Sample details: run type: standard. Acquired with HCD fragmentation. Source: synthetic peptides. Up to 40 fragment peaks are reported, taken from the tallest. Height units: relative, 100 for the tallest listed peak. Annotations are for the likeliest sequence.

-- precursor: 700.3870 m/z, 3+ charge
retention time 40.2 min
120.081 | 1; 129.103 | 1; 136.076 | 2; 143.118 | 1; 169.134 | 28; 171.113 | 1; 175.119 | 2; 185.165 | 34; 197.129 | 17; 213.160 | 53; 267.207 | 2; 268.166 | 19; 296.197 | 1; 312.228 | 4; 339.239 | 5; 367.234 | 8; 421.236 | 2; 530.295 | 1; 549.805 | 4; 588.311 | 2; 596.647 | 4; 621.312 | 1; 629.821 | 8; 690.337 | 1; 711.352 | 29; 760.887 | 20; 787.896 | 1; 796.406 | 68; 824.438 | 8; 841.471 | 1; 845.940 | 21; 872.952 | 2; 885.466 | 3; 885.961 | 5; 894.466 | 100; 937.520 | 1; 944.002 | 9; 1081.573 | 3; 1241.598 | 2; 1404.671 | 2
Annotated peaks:
894.47,y17(2+)
796.41,y15(2+)
213.16,b2
185.17,a2
711.35,y13(2+)
169.13,VP-CO internal
845.94,y16(2+)
760.89,y14(2+)
268.17,PVA internal
197.13,VP internal
944.00,y18(2+)
824.44,y8-NH3
367.23,VPVA internal
629.82,y12(2+)
885.96,y17-NH3(2+)
549.81,y11(2+)
596.65,y17(3+)
312.23,b3
885.47,y17-H2O(2+)
1081.57,y11-NH3
1241.60,y12-NH3
1404.67,y13-NH3
136.08,imm Y
421.24,y8(2+)
175.12,y1
588.31,y6
841.47,y8
143.12,VA-CO internal
171.11,VA internal
787.90,y15-NH3(2+)
296.20,VPV internal
621.31,y12-NH3(2+)
530.30,PVAVY internal
937.52,y9-NH3
ID: VLVPVAVYC[+57.0215]GSIPRTSAGPR
Probability correct: 99%
Modifications: carbamidomethylation on C9 | Chemical formula: C93H155N27O26S | Monoisotopic mass: 2098.1357 Da | Error: +1.6 ppm | Share of listed intensity explained: 98% | Bonds covered: 11 of 19 | Order taken from the database: V1-L2, G10-I12, P13-R14, T15-P19